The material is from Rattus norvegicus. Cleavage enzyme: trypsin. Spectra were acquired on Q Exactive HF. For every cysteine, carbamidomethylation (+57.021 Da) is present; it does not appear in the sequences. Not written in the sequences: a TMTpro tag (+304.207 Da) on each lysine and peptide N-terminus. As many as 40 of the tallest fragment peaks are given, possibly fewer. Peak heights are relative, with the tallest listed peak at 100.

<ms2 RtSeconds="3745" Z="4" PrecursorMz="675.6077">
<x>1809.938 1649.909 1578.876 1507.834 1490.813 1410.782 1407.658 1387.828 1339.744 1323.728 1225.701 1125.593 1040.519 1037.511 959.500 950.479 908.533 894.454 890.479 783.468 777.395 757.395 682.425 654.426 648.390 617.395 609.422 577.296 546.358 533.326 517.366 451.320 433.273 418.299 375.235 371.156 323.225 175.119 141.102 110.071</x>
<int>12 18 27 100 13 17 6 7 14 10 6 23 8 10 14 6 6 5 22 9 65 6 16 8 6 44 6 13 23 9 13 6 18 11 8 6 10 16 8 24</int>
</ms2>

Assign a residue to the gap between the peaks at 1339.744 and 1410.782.
Subtraction gives 71.038, which matches the residue mass of alanine (A) (71.037).

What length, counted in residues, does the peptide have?
Its length is 23 residues.

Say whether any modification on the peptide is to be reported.
No, nothing to report.

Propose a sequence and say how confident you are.
LDEDLCAAPANGGSVSRPPVTLR (secure)

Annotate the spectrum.
y1+ = 175.119 | b1+ = 418.299 | b2+ = 533.326 | y6+ = 682.425 | b4+ = 777.395 | b5+ = 890.479 | y8-NH3+ = 908.533 | y12+ = 1225.701 | y13+ = 1339.744 | y14+ = 1410.782 | y15-NH3+ = 1490.813 | y15+ = 1507.834 | y16+ = 1578.876 | y17+ = 1649.909 | y18+ = 1809.938

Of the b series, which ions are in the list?
b1, b2, b4 and b5.